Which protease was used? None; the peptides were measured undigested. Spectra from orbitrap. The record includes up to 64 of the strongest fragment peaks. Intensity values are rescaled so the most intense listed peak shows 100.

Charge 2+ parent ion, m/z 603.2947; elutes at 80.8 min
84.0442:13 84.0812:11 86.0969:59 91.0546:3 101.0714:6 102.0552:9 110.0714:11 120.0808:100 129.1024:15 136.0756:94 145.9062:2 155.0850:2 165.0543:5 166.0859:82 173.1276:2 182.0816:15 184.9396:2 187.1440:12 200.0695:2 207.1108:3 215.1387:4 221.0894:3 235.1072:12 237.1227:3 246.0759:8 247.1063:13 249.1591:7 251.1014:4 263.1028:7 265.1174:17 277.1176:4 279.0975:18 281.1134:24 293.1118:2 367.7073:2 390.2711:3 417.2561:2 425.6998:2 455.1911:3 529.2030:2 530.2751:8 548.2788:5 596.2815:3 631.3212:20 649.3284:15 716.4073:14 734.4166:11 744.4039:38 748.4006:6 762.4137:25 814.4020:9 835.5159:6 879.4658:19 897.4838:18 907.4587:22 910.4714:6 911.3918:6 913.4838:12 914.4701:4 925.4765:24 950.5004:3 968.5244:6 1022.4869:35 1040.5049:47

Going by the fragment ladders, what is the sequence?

Given a precursor m/z of 603.2947 and a charge of 2+, the neutral mass equals 1204.575 Da.

Starting from water plus a proton (19.018), the y series reads from the C-terminus:
y1 166.0859: +147.0681 = F
y2 281.1134: +115.0275 = D
y ion 814.4020: +533.2886 = unidentified residues
y ion 913.4838: +99.0818 = V
What remains between the final y ion and the whole peptide (MH+)? 292.10 = maybe E + Y; order not shown

b ladder, read from the N-terminal end, beginning with a proton (1.007):
b2 293.1118: +292.1045 = maybe E + Y; order not shown
b4 548.2788: +255.1670 = maybe R + V; order not shown
b5 649.3284: +101.0496 = T
b6 762.4137: +113.0853 = L/I
b7 925.4765: +163.0628 = Y
b8 1040.5049: +115.0284 = D
From the final b ion to the full peptide (MH+, water subtracted): 147.07 = F

Across the two ladders, b 548.2788 to the complement of y 814.4020: 156.09 = R

That gives [292.1045]VRTLYDF; these steps do not settle the rest. L = Leu or Ile.

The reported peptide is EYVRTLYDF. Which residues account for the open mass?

EY weighs 292.106, for the gap of 292.1045.
The peptide's calculated mass is 1204.576 Da.

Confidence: very high, 99%
Peak annotations: immonium F 120.0808, immonium Y 136.0756, y1 166.0859, immonium L/I 86.0969, b8 1040.5049, b6-H2O 744.4039, b8-H2O 1022.4869, b6 762.4137, b7 925.4765, y2 281.1134, b7-H2O 907.4587, b5-H2O 631.3212, a7 897.4838, internal YD 279.0975, a2 265.1174, b5 649.3284, immonium E-H2O 84.0442, y7 913.4838, internal TL-CO 187.1440, a6 734.4166, a1 102.0552, y6 814.4020, b4-H2O 530.2751, y2-H2O 263.1028, b4 548.2788, internal YD-CO 251.1014, internal TL 215.1387, b2 293.1118